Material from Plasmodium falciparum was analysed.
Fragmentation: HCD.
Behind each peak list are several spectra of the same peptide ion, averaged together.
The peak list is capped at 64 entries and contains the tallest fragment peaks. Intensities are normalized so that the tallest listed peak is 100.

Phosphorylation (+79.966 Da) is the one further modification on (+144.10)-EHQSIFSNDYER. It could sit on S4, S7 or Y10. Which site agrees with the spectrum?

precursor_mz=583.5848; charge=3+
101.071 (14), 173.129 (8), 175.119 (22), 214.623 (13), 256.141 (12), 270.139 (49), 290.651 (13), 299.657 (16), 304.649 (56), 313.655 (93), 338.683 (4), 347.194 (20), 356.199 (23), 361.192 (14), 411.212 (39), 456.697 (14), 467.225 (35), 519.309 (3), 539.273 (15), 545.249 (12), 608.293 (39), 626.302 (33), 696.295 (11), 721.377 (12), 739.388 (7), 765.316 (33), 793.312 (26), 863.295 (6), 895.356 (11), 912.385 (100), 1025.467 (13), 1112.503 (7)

Agreement with b4^2 at 313.655, b4 at 626.302 and b5 at 739.388 is found for S7 but not for S4. The modification must be on S7, not on Y10, to fit y3 at 467.225 and y5 at 696.295. It sits on S7: (+144.10)-EHQSIFS(+79.97)NDYER.

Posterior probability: 0.99
Annotated peaks:
m/z 101.071: imm(Q)
m/z 175.119: y1
m/z 270.139: b3^2
m/z 304.649: b4-H2O^2
m/z 313.655: b4^2
m/z 361.192: b5-H2O^2
m/z 411.212: b2
m/z 456.697: y7-H3PO4^2
m/z 467.225: y3
m/z 539.273: b3
m/z 608.293: b4-H2O
m/z 626.302: b4
m/z 696.295: y5
m/z 721.377: b5-H2O
m/z 739.388: b5
m/z 765.316: y6-H3PO4
m/z 863.295: y6
m/z 912.385: y7-H3PO4
m/z 1025.467: y8-H3PO4
m/z 1112.503: y9-H3PO4